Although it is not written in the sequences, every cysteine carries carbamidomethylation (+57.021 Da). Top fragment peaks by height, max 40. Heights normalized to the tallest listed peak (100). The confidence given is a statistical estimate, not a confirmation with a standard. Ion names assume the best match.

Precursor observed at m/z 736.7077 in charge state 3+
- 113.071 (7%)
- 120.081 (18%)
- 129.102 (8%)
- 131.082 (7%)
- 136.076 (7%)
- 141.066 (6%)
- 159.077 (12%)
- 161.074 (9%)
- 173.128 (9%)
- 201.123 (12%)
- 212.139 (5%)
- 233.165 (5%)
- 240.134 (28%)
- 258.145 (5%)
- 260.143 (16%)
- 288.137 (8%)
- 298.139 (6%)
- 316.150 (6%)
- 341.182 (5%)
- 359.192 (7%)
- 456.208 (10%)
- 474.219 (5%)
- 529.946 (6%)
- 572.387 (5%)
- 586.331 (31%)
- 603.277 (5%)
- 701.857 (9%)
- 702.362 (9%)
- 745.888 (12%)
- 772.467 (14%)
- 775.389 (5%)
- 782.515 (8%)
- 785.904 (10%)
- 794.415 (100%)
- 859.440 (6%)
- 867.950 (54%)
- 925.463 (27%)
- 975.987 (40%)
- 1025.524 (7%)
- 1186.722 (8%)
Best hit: no confident match
Measured neutral mass: 2207.101 Da

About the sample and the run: Organisms in this study: Homo sapiens and Mus musculus. Sample details: strain: 4T1 (breast cancer cell line); material: exosomes from cell culture supernatant; extract: sequential ultracentrifugation, tryptic digest. Digestion was done with trypsin. The peptide ions were fragmented by HCD.